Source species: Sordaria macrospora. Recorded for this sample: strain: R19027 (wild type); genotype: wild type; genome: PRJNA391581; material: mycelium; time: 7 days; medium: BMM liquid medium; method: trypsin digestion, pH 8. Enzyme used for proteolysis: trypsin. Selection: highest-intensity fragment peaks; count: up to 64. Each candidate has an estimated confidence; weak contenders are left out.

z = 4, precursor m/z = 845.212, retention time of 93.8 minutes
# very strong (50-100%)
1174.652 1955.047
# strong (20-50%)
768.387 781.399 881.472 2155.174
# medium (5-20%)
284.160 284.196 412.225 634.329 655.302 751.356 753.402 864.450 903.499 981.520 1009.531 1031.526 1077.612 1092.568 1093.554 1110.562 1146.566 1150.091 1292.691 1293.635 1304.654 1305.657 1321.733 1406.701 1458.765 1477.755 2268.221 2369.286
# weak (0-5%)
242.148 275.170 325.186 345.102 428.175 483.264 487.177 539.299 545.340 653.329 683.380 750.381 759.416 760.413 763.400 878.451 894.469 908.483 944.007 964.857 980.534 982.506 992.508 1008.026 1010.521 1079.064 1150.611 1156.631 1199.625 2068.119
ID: NPDTLNLLQTISLPGAASLHFPPPTVSLAHAGK
Chance of being right: 0.99
Close rivals: n/a
Molecular formula: C153H245N41O45
Explained intensity: 67%
Bonds covered: 18 of 32
Source protein: CNH domain-containing protein (SMACR_02300, A0A8S9A1D7)
Organism: Sordaria macrospora
Measured neutral mass: 3376.819 Da
Matched peaks: y3 +AGK (275.170), y4 +H (412.225), y5 +A (483.264), y7 +SL (683.380), y10 +PTV (980.534), y11 +P (1077.612), y11++ (539.299), y12 +P (1174.652), y13 +F (1321.733), y14 +H (1458.765), y20 (1955.047), y21 +L (2068.119), y22 +S (2155.174), y23 +I (2268.221), y24 +T (2369.286), b4 (428.175), b6 +LN (655.302), b7 +L (768.387), b8 +L (881.472), b9 +Q (1009.531), b10 +T (1110.562), b23++ (1199.625), y12-H2O (1156.631), b7-H2O (750.381), b7-NH3 (751.356), b8-NH3 (864.450), b9-NH3 (992.508), b10-H2O (1092.568), b10-NH3 (1093.554), b12-H2O (1292.691), int LQ (242.148)
Further peaks fit a co-eluting peptide: LVALFDDEEIGSLLR, 2+, precursor 845.46. Ions: b3 (284.196), y5 (545.340), y9 (1031.526), y12 (1406.701)